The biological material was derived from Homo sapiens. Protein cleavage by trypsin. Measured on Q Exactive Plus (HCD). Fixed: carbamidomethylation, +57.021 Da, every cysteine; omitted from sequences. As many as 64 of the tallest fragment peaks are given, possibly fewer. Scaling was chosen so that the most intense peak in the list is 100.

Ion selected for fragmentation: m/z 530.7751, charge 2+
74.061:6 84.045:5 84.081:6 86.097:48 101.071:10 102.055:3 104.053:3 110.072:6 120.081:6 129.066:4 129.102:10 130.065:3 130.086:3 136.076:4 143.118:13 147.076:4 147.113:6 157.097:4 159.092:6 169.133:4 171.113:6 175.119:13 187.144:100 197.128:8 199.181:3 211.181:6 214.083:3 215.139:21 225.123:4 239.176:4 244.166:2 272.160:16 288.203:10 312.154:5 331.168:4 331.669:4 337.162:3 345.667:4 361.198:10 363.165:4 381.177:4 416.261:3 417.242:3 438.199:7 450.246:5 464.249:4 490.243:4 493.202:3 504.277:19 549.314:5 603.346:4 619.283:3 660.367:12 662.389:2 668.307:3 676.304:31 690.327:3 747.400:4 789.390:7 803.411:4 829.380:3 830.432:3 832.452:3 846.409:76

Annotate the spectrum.
m/z 175.119: y1
m/z 361.198: y2
m/z 490.243: y3
m/z 619.283: y4
m/z 676.304: y5
m/z 789.390: y6
m/z 846.409: y7
m/z 215.139: b2
m/z 272.160: b3
m/z 829.380: y7-NH3
m/z 197.128: b2-H2O
m/z 74.061: a1
m/z 187.144: a2
m/z 244.166: a3
m/z 143.118: int(LG-CO)
m/z 171.113: int(LG)
m/z 84.045: E-H2O immonium
m/z 86.097: L/I immonium
m/z 102.055: E immonium
m/z 159.092: W immonium

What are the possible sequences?
TLGLGEEWR, 99%

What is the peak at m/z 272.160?
The peak at m/z 272.160 is the ion b3, which here means the first 3 residues (TLG), charge 1+.

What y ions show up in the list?
y1, y2, y3, y4, y5, y6 and y7.